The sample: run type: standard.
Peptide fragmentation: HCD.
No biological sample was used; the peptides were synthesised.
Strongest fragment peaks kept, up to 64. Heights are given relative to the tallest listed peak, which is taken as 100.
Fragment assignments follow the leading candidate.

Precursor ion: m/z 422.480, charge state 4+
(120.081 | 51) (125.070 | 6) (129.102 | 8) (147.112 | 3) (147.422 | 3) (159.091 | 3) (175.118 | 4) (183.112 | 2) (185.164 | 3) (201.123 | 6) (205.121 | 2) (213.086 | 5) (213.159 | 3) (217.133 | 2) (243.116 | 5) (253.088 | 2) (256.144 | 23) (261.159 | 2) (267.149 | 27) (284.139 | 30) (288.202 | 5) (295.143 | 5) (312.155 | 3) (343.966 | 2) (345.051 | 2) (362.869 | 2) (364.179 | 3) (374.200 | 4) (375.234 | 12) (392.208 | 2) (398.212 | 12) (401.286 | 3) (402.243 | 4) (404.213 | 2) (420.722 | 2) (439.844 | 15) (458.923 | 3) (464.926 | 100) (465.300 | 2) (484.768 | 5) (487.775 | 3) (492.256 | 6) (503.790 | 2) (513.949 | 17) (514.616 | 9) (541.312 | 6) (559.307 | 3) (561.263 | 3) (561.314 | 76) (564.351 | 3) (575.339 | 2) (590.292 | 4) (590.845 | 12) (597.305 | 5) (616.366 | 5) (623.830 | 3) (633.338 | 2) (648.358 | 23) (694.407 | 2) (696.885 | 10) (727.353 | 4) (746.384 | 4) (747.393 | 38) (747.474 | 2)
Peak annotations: 147.112 (y1 +K); 404.213 (y3 +QE); 590.292 (y4 +W); 727.353 (y5 +H); 364.179 (y5^2+); 420.722 (y6^2+ +I); 484.768 (y7^2+ +K); 541.312 (y8^2+ +I); 590.845 (y9^2+ +V); 648.358 (y10^2+ +D); 696.885 (y11^2+ +P); 464.926 (y11^3+); 513.949 (y12^3+ +F); 295.143 (b2 +FF); 129.102 (y1-H2O); 633.338 (b10-H2O^2+); 267.149 (a2); 185.164 (int(VI-CO)); 213.086 (int(PD)); 213.159 (int(VI)); 312.155 (int(PDV)); 120.081 (imm F); 159.091 (imm W)
Suggested sequence: FFPDVIKIHWQEK [0.99]
Modified residues: none
Chemical formula: C83H119N19O19
Calculated mass: 1685.8930 Da
Neutral mass: 1685.891 Da
Residues the ladder does not order: Q11-E12